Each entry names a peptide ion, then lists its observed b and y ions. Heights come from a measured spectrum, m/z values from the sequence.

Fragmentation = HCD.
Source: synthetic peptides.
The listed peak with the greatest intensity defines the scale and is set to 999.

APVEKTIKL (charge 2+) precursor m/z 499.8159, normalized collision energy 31
(132.10, 81) [y1+]
(169.10, 291) [b2+]
(260.20, 324) [y2+]
(268.17, 81) [b3+]
(373.28, 31) [y3+]
(397.21, 57) [b4+]
(415.77, 48) [y7++]
(434.27, 89) [b8++]
(464.30, 999) [y8++]
(474.33, 64) [y4+]
(525.30, 34) [b5+]
(602.42, 149) [y5+]
(626.35, 72) [b6+]
(731.47, 365) [y6+]
(739.43, 45) [b7+]
(830.53, 392) [y7+]
(927.59, 75) [y8+]

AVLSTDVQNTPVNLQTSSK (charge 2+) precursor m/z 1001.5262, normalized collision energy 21
(147.11, 24) [y1+]
(171.11, 50) [b2+]
(234.14, 68) [y2+]
(284.20, 79) [b3+]
(321.18, 134) [y3+]
(371.23, 63) [b4+]
(422.22, 252) [y4+]
(472.28, 26) [b5+]
(550.28, 214) [y5+]
(587.30, 183) [b6+]
(658.84, 8) [y12++]
(663.37, 108) [y6+]
(686.37, 258) [b7+]
(708.38, 7) [y13++]
(777.41, 227) [y7+]
(814.43, 160) [b8+]
(816.42, 52) [y15++]
(859.93, 180) [y16++]
(876.48, 20) [y8+]
(916.47, 236) [y17++]
(928.47, 149) [b9+]
(966.01, 6) [y18++]
(973.53, 999) [y9+]
(1029.52, 523) [b10+]
(1074.58, 277) [y10+]
(1126.57, 7) [b11+]
(1188.62, 326) [y11+]
(1225.64, 72) [b12+]
(1316.68, 350) [y12+]
(1339.69, 30) [b13+]
(1415.75, 97) [y13+]
(1452.77, 68) [b14+]
(1530.78, 84) [y14+]
(1580.83, 57) [b15+]
(1631.82, 50) [y15+]
(1681.88, 27) [b16+]
(1718.86, 34) [y16+]
(1768.91, 13) [b17+]
(1831.94, 6) [y17+]

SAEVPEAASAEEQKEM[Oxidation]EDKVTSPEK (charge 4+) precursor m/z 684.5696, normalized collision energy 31
(147.11, 128) [y1+]
(159.08, 687) [b2+]
(276.16, 18) [y2+]
(288.12, 999) [b3+]
(387.19, 130) [b4+]
(452.24, 17) [y8++]
(460.24, 111) [y4+]
(522.26, 27) [y13+++]
(561.29, 74) [y5+]
(654.80, 17) [y11++]
(660.36, 43) [y6+]
(660.97, 24) [y17+++]
(684.65, 67) [y18+++]
(708.33, 81) [y19+++]
(718.85, 41) [y12++]
(751.35, 35) [y20+++]
(782.88, 39) [y13++]
(783.70, 832) [y21+++]
(788.45, 48) [y7+]
(816.72, 62) [y22+++]
(847.40, 68) [y14++]
(911.92, 78) [y15++]
(913.43, 24) [b10+]
(947.44, 78) [y16++]
(990.96, 140) [y17++]
(1026.48, 132) [y18++]
(1032.52, 21) [y9+]
(1061.99, 269) [y19++]
(1126.52, 85) [y20++]
(1175.04, 51) [y21++]
(1308.60, 31) [y11+]

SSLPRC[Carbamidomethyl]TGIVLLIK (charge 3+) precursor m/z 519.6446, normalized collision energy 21
(147.11, 23) [y1+]
(175.07, 74) [b2+]
(260.20, 11) [y2+]
(288.16, 11) [b3+]
(293.22, 13) [y5++]
(430.21, 15) [b8++]
(486.36, 33) [y4+]
(486.75, 29) [b9++]
(541.31, 13) [b5+]
(585.43, 63) [y5+]
(635.39, 999) [y11++]
(649.37, 11) [b12++]
(691.93, 274) [y12++]
(735.45, 48) [y13++]
(755.54, 39) [y7+]
(859.41, 35) [b8+]
(972.49, 9) [b9+]

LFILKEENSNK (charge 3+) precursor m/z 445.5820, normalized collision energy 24
(131.08, 16) [y2++]
(147.11, 67) [y1+]
(261.16, 232) [y2+]
(261.16, 232) [b2+]
(424.71, 156) [y7++]
(462.23, 23) [y4+]
(481.25, 305) [y8++]
(537.79, 999) [y9++]
(537.80, 999) [b9++]
(591.27, 25) [y5+]
(594.82, 50) [b10++]
(611.33, 563) [y10++]
(720.32, 89) [y6+]
(848.41, 101) [y7+]
(961.49, 38) [y8+]